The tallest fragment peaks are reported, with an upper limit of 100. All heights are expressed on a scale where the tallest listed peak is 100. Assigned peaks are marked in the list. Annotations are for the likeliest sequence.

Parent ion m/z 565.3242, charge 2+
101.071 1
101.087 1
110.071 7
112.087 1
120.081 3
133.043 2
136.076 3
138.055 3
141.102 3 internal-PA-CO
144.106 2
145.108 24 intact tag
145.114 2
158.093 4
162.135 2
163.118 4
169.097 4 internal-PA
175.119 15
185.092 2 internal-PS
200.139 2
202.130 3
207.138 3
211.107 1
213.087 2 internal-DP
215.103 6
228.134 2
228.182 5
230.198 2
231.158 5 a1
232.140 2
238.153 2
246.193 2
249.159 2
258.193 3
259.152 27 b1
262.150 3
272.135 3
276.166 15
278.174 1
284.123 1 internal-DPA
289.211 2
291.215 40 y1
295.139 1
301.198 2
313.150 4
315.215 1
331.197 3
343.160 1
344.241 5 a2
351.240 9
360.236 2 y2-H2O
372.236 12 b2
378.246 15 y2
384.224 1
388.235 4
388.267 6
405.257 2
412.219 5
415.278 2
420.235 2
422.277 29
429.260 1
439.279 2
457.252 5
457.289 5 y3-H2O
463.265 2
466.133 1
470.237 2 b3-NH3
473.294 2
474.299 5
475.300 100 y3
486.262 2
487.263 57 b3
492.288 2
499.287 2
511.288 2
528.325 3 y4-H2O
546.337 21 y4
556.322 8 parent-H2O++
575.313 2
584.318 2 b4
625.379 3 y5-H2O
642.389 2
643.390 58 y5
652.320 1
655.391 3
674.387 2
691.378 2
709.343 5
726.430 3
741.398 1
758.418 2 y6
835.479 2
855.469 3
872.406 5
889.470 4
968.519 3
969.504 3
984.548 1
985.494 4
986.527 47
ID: [iTRAQ4plex]-NLDPAPSK[iTRAQ4plex] [99%]
Mods: an iTRAQ 4-plex tag on the N-terminus and an iTRAQ 4-plex tag on K8 | Molecular formula: C44[13C]6H84N12[15N]2O15 | Mass error: -3.9 ppm | Share of listed intensity explained: 57% | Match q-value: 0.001 | Measured neutral mass: 1128.634 Da | Residues whose order the peaks leave open: none

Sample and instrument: Organism(s): Mus musculus. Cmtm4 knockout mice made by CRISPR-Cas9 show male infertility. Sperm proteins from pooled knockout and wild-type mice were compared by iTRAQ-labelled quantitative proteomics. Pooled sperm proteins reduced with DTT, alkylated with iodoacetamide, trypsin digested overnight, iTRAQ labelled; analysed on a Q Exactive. Conditions of this sample: material: sperm; itraq mix: Cmtm4 knockout and wild type. Digest: trypsin. The experiment used Q Exactive as its mass spectrometer.